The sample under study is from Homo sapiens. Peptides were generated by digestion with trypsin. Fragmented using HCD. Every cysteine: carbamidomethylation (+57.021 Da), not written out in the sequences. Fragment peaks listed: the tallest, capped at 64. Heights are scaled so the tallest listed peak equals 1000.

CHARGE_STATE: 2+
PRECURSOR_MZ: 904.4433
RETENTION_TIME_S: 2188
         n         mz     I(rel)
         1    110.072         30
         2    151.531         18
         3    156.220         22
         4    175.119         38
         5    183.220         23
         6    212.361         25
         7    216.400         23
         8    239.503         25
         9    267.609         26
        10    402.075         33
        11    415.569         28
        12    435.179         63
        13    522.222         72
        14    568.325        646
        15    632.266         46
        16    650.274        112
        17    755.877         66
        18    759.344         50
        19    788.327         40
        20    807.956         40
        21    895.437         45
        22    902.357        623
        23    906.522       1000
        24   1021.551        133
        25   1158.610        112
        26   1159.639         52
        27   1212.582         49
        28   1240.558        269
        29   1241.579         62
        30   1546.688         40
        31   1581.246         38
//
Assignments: y1 (175.12), y5 (568.33), y8 (906.52), y9 (1021.55), y10 (1158.61), y13^2+ (755.88), b3 (435.18), b5 (650.27), b7 (902.36), b10 (1240.56), b5-H2O (632.27), precursor-H2O^2+ (895.44), imm(H) (110.07)
Peptide call: [Gln->pyro-Glu]-QWHSQHDPQLPPAQR
ID confidence: 99%
Also possible: nothing close
Modified residues: cyclisation to pyroglutamate on the N-terminus
Chemical formula: C80H114N26O23
Theoretical neutral mass: 1806.8550 Da
Matched intensity: 83%
Backbone bonds with an ion: 7 of 14
Order taken from the database: Q1-W2, S4-Q5, P8-L10, P11-Q14